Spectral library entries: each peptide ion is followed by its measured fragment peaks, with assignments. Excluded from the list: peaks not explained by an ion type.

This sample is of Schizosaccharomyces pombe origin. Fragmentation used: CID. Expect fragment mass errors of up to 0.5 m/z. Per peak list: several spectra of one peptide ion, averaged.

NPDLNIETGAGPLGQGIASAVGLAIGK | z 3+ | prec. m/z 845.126
388.3; 0.120 <y4+>
501.5; 0.121 <y5+>
554.4; 0.087 <b5+>
558.4; 0.259 <y6+>
657.4; 0.269 <y7+>
658.4; 0.066 <y7+ 13C>
667.4; 0.217 <b6+>
728.5; 0.139 <y8+>
739.3; 0.069 <b15++>
755.1; 0.141 <y17++>
767.9; 0.210 <b16++>
796.5; 0.162 <b7+>
797.4; 0.069 <b7+ 13C>
815.4; 0.339 <y9+ or b17-H2O++>
818.7; 0.388 <y19++>
860.0; 0.132 <b18++>
886.6; 0.327 <y10+>
887.4; 0.109 <y10+ 13C>
903.6; 0.090 <b19++>
934.0; 0.117 <y21++>
939.0; 0.086 <b20++>
979.7; 0.079 <b21-H2O++>
988.5; 0.311 <b21++>
1017.1; 0.241 <b22++>
1064.7; 0.153 <b23-H2O++>
1073.6; 0.312 <b23++>
1082.5; 0.157 <b11+>
1100.3; 0.167 <b24-H2O++>
1109.2; 0.742 <b24++>
1165.7; 1.000 <b25++>
Conf.: 0.99

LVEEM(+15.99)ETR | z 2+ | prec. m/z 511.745
175.1; 0.019 <y1+>
185.2; 0.109 <a2+>
213.1; 0.126 <b2+>
276.2; 0.079 <y2+>
342.2; 0.026 <b3+>
396.9; 0.086 <y6-H2O++>
405.8; 0.089 <y6++>
471.3; 0.030 <b4+>
502.5; 0.349 <precursor-H2O++>
552.3; 0.072 <y4+>
663.2; 0.022 <y5-H2O+>
681.3; 0.152 <y5+>
682.3; 0.039 <y5+ 13C>
747.3; 0.044 <b6+>
792.3; 0.046 <y6-H2O+>
810.2; 1.000 <y6+>
848.4; 0.019 <b7+>
909.3; 0.021 <y7+>
Conf.: 0.99

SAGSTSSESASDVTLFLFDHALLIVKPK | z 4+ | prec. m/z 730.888
707.2; 0.070 <b8+>
771.2; 0.247 <y13++>
827.7; 0.077 <y14++>
873.7; 0.407 <y24+++>
878.0; 0.172 <y15++>
921.7; 1.000 <y26+++>
985.3; 0.084 <y17++>
1028.8; 0.185 <y18++>
1064.2; 0.072 <y19++>
1107.8; 0.178 <y20++>
Conf.: 0.99

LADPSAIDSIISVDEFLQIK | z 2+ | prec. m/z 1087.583
777.4; 0.141 <y6+>
783.5; 0.114 <b8+>
892.4; 0.450 <y7+>
938.1; 0.494 <y17++>
965.5; 0.246 <b10-H2O+>
983.3; 0.434 <b10+>
991.3; 0.213 <y8+>
1183.8; 0.077 <b12+>
1191.6; 1.000 <y10+>
1282.9; 0.134 <b13+>
1391.6; 0.120 <y12+>
1506.8; 0.424 <y13+>
1619.6; 0.114 <y14+>
1914.9; 0.111 <b18+>
Conf.: 0.99

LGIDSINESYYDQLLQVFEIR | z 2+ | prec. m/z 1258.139
417.2; 0.213 <y3+>
663.4; 0.956 <y5+>
774.5; 0.294 <y6-NH3+>
791.6; 0.804 <y6+>
904.7; 0.443 <y7+>
1017.6; 0.439 <y8+>
1128.5; 0.101 <y9-NH3+>
1145.5; 1.000 <y9+>
1146.6; 0.298 <y9+ 13C>
1423.8; 0.719 <y11+>
1424.8; 0.171 <y11+ 13C>
1611.8; 0.141 <b14+>
1673.8; 0.421 <y13+>
1674.8; 0.342 <y13+ 13C>
1724.8; 0.157 <b15+>
1916.6; 0.827 <y15+>
1917.6; 0.142 <y15+ 13C>
1935.1; 0.254 <b17-NH3+>
Conf.: 0.99